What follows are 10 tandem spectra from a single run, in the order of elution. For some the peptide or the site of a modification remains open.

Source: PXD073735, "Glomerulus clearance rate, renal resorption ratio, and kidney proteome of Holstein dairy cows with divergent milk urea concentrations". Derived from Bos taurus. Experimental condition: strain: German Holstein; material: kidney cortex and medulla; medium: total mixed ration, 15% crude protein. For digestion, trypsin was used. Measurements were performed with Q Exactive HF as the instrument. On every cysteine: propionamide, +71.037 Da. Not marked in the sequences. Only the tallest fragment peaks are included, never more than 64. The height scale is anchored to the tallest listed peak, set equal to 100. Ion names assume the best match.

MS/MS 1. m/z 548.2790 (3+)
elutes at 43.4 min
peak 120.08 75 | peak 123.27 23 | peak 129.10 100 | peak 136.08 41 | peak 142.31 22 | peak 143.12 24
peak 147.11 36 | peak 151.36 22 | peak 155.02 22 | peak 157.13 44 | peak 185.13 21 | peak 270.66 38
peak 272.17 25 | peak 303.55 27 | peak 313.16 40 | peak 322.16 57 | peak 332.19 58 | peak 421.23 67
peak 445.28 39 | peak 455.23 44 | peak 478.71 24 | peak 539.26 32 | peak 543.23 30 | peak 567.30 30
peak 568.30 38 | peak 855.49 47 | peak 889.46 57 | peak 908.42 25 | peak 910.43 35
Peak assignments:
147.11: y1 +K
332.19: y3 +GQ
445.28: y4 +I
889.46: y8
322.16: b2 +[Formyl]-RH
421.23: b3 +V
568.30: b4 +F
313.16: b5^2 +G
478.71: b8^2 +ESD
543.23: b9^2 +E
129.10: y1-18
120.08: Imm-F
Candidates:
#1 [Formyl]-RHVFGESDELIGQK: 90%
Matched intensity: 54%

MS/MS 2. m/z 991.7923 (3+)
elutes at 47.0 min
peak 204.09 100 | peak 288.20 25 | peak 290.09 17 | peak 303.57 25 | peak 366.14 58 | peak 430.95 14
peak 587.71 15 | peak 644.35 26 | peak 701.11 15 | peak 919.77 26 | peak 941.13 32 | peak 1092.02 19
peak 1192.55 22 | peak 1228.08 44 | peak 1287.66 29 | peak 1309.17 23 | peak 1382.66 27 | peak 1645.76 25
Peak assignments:
288.20: y2 +IR
1287.66: y11
644.35: y11^2
1092.02: y20^2
1192.55: y23^2 +GSG
1228.08: y24^2 +A
Candidates:
#1 SEDSVAGSGAEHAASEAEPGKEESWVSIR with an M+1 precursor: 60%
#2 something else: 40%

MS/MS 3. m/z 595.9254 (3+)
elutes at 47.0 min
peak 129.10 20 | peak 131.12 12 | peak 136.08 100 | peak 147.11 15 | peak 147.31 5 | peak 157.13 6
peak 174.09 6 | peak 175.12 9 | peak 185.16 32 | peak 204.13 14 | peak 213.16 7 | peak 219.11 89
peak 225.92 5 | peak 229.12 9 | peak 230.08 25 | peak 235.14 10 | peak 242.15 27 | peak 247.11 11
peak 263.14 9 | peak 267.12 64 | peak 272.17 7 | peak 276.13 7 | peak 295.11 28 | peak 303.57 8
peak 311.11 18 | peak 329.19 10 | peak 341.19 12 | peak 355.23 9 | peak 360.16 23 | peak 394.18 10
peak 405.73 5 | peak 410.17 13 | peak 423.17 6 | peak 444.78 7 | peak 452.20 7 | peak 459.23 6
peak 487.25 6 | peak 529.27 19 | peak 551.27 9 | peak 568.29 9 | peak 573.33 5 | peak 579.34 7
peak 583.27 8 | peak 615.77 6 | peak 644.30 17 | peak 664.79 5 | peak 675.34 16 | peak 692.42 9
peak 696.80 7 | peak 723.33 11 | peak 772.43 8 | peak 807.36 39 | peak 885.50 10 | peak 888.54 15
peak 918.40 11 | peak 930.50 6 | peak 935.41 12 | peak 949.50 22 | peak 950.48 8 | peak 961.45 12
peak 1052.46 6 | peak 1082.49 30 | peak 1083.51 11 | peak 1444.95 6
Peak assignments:
147.11: y1 +K
204.13: y2 +G
341.19: y3 +H
529.27: y5 +ST
644.30: y6 +D
807.36: y7 +Y
935.41: y8 +Q
1082.49: y9 +F
696.80: y11^2 +YM[Oxidation]
295.11: b2 +YM
394.18: b3 +V
129.10: y1-18
918.40: y8-17
267.12: a2
410.17: internal VYM[Oxidation]
136.08: Imm-Y
Candidates:
#1 YMVYM[Oxidation]FQYDSTHGK: 80%
#2 YM[Oxidation]VYMFQYDSTHGK: 20%
Same sequence; the site is what is uncertain.

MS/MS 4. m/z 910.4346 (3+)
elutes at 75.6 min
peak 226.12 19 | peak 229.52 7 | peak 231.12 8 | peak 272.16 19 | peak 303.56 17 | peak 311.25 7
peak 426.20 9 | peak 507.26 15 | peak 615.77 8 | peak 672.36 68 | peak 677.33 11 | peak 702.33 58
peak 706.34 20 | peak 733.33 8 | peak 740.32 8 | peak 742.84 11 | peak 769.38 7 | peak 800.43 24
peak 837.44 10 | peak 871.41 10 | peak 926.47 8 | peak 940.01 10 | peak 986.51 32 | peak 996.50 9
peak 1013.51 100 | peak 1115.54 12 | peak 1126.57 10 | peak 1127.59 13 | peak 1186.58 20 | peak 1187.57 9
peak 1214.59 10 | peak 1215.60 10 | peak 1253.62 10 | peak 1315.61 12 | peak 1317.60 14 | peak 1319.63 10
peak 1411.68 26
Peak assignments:
672.36: y6
800.43: y7 +Q
986.51: y8 +W
1115.54: y9 +E
1186.58: y10 +A
1411.68: y12 +PQ
706.34: y12^2
871.41: b8
1317.60: b11 +WM[Oxidation]L
226.12: b2-18
426.20: internal PQAE
Candidates:
#1 DKLGDQDVWM[Oxidation]LPQAEWQPGETLR with an M+1 precursor: 75%
#2 DKLGDQDVW[Oxidation]MLPQAEWQPGETLR with an M+1 precursor: 15%
#3 something else: 10%
Same sequence; the site is what is uncertain.

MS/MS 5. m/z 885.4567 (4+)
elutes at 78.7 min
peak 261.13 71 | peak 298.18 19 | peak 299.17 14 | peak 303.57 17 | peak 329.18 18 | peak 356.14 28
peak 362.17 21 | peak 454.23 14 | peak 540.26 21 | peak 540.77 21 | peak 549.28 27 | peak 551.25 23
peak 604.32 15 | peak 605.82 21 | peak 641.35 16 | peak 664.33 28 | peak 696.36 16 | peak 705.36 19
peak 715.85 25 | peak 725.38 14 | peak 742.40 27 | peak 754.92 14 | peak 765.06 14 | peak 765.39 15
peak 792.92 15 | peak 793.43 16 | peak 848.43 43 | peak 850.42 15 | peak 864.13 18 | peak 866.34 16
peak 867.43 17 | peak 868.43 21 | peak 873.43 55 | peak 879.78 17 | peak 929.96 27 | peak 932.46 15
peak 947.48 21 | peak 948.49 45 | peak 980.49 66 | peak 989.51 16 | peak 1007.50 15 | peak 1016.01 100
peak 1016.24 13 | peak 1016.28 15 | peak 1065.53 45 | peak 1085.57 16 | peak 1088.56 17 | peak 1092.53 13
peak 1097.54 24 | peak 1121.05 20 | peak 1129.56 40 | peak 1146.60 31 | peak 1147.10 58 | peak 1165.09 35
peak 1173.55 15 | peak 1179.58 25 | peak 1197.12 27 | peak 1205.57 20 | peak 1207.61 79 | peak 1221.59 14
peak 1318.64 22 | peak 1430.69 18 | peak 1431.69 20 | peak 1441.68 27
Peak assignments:
551.25: y5
664.33: y6 +I
948.49: y9 +GNI
873.43: y17^2
929.96: y18^2 +I
980.49: y19^2 +T
1016.01: y20^2 +A
1065.53: y21^2 +V
1129.56: y22^2 +Q
1165.09: y23^2 +A
742.40: b7
1097.54: b10 +PEE
549.28: b10^2
605.82: b11^2 +I
641.35: b12^2 +A
705.36: b13^2 +Q
261.13: y2-17
1007.50: y20-17^2
1121.05: y22-17^2
725.38: b7-17
540.26: b10-18^2
540.77: b10-17^2
696.36: b13-18^2
298.18: internal PVT
299.17: internal AQV
356.14: internal PEE
Candidates:
#1 QSKPVTTPEEIAQVATISAN[Ammonia-loss]GDKEIGNIISDAMK: 35%
#2 something else: 65%

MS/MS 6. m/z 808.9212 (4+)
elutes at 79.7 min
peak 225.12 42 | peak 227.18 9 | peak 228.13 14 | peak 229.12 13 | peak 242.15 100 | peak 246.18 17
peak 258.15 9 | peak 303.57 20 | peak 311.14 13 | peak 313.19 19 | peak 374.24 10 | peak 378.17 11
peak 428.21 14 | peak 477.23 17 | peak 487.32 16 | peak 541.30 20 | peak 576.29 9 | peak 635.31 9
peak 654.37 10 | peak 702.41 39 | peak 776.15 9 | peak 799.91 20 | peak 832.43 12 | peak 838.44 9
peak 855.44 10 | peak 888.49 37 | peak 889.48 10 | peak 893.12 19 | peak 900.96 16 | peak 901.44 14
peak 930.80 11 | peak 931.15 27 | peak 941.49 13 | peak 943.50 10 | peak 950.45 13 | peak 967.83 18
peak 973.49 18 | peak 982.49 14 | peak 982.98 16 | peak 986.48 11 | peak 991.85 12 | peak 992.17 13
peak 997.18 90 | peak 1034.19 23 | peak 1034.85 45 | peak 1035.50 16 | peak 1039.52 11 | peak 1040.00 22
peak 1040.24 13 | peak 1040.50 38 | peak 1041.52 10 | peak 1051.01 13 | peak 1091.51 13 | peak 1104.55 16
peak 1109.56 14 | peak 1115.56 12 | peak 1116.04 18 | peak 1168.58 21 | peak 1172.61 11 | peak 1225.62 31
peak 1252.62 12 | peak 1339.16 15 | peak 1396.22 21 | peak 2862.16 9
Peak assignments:
246.18: y2 +VK
374.24: y3 +Q
487.32: y4 +L
702.41: y6 +SQ
888.49: y7 +W
900.96: y15^2
982.49: y16^2 +Y
1040.00: y17^2 +D
1168.58: y19^2 +EK
1339.16: y22^2 +DLI
893.12: y22^3
930.80: y23^3 +L
973.49: y24^3 +Q
997.18: y25^3 +A
242.15: b2 +LQ
313.19: b3 +A
1051.01: b18^2
1115.56: b19^2 +E
225.12: b2-17
799.91: b14-18^2
227.18: internal LI
228.13: internal QV
229.12: internal LD
258.15: internal EK
428.21: internal AQLD
931.15: y23^3+i
1040.50: y17^2+i
Candidates:
#1 LQAQLDLIEKDYADREAQELWSQLQVK with an M+2 precursor: 75%
#2 LQAQLDLIEKDYADREAQ[Deamidated]ELWSQLQVK with an M+1 precursor: 10%
#3 LQAQ[Deamidated]LDLIEKDYADREAQELWSQLQVK with an M+1 precursor: 10%
The extra dalton could be deamidation or an isotope peak.

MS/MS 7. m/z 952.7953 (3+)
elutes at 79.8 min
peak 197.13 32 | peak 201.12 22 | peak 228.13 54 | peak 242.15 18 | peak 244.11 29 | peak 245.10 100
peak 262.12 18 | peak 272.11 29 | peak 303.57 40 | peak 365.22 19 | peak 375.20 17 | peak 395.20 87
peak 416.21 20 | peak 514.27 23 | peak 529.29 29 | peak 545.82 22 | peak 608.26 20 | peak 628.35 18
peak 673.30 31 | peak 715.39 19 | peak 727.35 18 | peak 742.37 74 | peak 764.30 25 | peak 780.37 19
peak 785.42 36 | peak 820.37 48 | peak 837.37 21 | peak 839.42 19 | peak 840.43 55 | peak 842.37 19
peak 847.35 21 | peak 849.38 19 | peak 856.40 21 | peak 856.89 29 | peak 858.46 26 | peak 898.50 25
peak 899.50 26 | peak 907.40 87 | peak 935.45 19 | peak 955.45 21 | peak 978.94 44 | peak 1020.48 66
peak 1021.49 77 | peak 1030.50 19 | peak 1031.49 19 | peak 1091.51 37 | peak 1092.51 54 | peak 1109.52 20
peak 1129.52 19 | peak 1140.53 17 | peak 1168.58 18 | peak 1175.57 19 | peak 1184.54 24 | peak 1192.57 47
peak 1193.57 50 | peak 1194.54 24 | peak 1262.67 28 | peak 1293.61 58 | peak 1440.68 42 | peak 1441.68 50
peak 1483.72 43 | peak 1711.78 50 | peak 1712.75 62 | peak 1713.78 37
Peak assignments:
395.20: y3 +GYR
673.30: y5 +YD
820.37: y6 +F
907.40: y7 +S
1020.48: y8 +L
1091.51: y9 +A
1192.57: y10 +T
1293.61: y11 +T
1440.68: y12 +F
1711.78: y14 +PC
856.40: y14^2
529.29: b6
785.42: b9 +QAG
898.50: b10 +I
242.15: internal AGI
856.89: y14^2+i
899.50: b10+i
1092.51: y9+i
1193.57: y10+i
1441.68: y12+i
Candidates:
#1 AISTGVQAGIPM[Oxidation]PCFTTALSFYDGYR with an M+3 precursor: 95%
Matched intensity: 41%

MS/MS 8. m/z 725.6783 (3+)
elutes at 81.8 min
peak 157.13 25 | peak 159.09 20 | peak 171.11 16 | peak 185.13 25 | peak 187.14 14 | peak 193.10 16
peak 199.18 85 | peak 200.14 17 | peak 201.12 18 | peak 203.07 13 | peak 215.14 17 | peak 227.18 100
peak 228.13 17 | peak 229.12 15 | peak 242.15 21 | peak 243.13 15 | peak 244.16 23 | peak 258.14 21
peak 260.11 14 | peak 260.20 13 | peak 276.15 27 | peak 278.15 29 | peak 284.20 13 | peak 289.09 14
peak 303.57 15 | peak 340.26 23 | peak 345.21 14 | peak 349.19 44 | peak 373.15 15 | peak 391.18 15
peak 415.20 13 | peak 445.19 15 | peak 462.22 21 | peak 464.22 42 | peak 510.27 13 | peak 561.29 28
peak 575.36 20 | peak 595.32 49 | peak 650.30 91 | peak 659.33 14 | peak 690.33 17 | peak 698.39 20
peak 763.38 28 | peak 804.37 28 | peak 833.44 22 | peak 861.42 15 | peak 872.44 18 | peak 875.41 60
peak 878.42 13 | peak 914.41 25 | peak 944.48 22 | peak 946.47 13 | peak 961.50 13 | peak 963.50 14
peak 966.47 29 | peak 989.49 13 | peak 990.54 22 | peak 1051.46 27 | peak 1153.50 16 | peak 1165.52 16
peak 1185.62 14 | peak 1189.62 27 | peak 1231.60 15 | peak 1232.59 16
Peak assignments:
278.15: y2 +MK
349.19: y3 +A
464.22: y4 +D
650.30: y5 +W
763.38: y6 +I
1051.46: y8 +CN
1165.52: y9 +N
227.18: b2 +LL
340.26: b3 +L
861.42: b8
199.18: a2
833.44: a8
242.15: internal LAG
373.15: internal WDA
415.20: internal IWD
159.09: Imm-W
Candidates:
#1 LLLAGYDDFNCNIWDAMK with an M+2 precursor: 99%
Matched intensity: 39%

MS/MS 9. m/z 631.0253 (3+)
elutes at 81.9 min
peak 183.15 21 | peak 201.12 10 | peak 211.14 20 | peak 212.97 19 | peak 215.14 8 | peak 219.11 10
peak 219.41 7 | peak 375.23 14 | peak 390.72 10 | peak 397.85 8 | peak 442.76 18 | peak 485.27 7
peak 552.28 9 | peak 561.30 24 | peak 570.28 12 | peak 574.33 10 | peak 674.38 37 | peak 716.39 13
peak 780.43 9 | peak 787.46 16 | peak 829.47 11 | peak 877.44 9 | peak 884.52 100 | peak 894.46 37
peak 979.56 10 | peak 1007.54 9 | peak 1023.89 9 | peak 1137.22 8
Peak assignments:
375.23: y3 +VTR
561.30: y5 +AD
674.38: y6 +L
787.46: y7 +L
884.52: y8 +P
442.76: y8^2
570.28: b6
780.43: b8 +PL
390.72: b8^2
894.46: b9 +N
1007.54: b10 +I
552.28: b6-18
877.44: b9-17
979.56: a10
183.15: internal PL-28
201.12: internal VT
211.14: internal PL
Candidates:
#1 [Formyl]-KEGGLGPLNIPLLADVTR: 30%
#2 something else: 70%

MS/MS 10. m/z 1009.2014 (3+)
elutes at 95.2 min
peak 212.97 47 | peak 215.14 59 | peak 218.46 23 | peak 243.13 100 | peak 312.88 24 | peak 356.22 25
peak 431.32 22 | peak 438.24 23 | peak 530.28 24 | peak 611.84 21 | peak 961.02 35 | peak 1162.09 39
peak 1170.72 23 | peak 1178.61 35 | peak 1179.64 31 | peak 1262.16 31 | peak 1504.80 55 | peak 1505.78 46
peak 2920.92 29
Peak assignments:
438.24: y3 +YQK
1178.61: y9
1504.80: y13
961.02: y17^2
1162.09: y21^2
1262.16: y23^2 +TV
243.13: b2 +EL
356.22: b3 +L
215.14: a2
Candidates:
#1 ELLFTVDSSISQ[Deamidated]SIGGVILFHETLYQK: 80%
#2 something else: 20%